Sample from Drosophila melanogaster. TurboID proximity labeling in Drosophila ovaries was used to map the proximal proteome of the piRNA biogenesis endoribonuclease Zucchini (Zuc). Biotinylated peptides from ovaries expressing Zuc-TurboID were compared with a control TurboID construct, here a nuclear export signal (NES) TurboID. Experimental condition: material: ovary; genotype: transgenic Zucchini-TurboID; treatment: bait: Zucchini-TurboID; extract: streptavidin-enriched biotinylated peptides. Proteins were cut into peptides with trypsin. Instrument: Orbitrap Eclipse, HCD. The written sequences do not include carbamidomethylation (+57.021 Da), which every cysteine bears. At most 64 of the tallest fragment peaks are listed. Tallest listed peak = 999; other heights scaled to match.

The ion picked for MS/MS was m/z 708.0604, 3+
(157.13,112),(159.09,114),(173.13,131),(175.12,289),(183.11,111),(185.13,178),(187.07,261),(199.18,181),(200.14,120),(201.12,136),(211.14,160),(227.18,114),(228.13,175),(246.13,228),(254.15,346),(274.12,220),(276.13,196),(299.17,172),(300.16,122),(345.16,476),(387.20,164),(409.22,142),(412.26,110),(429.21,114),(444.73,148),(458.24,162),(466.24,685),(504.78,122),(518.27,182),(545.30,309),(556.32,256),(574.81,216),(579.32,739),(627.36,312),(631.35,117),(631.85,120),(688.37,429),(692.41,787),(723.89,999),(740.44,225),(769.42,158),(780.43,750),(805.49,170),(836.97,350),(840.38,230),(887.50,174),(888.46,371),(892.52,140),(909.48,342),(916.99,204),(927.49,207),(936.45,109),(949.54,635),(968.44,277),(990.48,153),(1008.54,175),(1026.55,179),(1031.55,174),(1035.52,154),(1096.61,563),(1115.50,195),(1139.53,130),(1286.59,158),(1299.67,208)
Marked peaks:
mz,ion
175.12,y1+ +R
409.22,y3+ +YA
466.24,y4+ +G
579.32,y5+ +I
692.41,y6+ +I
805.49,y7+ +L
892.52,y8+ +S
949.54,y9+ +G
1096.61,y10+ +F
769.42,b10+
927.49,b12+ +GT
1026.55,b13+ +V
909.48,b12-H2O+
1008.54,b13-H2O+
1299.67,b16-H2O+
228.13,internal GVA
299.17,internal GAGI
Peptide: VGVAGSGAGIGTVFGSLIIGYAR
Reliability: 99%
Error: +0.5 ppm
Share of listed intensity explained: 35%
Bond coverage: 11 of 22
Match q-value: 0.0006
Observed mass: 2121.159 Da